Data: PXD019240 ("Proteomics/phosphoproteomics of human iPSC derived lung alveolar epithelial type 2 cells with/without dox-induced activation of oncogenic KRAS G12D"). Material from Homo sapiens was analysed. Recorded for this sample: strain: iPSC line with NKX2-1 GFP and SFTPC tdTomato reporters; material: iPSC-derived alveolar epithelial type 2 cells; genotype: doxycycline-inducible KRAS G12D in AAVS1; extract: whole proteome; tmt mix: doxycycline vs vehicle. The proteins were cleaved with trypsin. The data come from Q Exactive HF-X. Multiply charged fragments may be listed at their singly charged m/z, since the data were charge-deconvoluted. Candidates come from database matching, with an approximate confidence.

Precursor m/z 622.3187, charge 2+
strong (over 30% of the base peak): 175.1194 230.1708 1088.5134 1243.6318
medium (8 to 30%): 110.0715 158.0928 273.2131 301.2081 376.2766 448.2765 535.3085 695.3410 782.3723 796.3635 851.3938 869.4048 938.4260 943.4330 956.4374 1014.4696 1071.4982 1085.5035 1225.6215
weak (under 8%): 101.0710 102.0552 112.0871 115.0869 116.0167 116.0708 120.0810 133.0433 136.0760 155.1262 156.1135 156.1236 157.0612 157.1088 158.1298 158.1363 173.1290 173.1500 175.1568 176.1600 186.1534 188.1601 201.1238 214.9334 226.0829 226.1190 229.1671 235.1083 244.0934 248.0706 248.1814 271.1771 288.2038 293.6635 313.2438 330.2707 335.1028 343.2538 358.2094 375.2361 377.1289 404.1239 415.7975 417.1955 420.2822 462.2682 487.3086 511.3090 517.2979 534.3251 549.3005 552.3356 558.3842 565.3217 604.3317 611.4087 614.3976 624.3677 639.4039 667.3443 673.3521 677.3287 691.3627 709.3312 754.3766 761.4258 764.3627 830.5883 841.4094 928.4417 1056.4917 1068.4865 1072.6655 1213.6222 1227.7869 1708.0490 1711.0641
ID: [TMT6plex]-AFSC[Carbamidomethyl]SSSIR (prob. 80%) / [TMT6plex]-AFSC[Carbamidomethyl]SSSLR (prob. 15%)
Observed mass: 1242.623 Da
Ion assignments for the first candidate:
m/z 175.1194: y(1)
m/z 288.2038: y(2)
m/z 375.2361: y(3)
m/z 462.2682: y(4)
m/z 549.3005: y(5)
m/z 709.3312: y(6)
m/z 796.3635: y(7)
m/z 943.4330: y(8)
m/z 301.2081: b(1)
m/z 448.2765: b(2)
m/z 535.3085: b(3)
m/z 695.3410: b(4)
m/z 782.3723: b(5)
m/z 869.4048: b(6)
m/z 956.4374: b(7)
m/z 157.1088: y(1)-H2O
m/z 158.0928: y(1)-NH3
m/z 271.1771: y(2)-NH3
m/z 358.2094: y(3)-NH3
m/z 517.2979: b(3)-H2O
m/z 677.3287: b(4)-H2O
m/z 764.3627: b(5)-H2O
m/z 851.3938: b(6)-H2O
m/z 938.4260: b(7)-H2O
m/z 273.2131: a(1)
m/z 420.2822: a(2)
m/z 667.3443: a(4)
m/z 754.3766: a(5)
m/z 841.4094: a(6)
m/z 928.4417: a(7)
m/z 1243.6318: precursor
m/z 335.1028: internal SC[Carbamidomethyl]S
m/z 112.0871: imm. R-NH3
m/z 120.0810: imm. F
m/z 133.0433: imm. C(cam)
m/z 230.1708: tag ion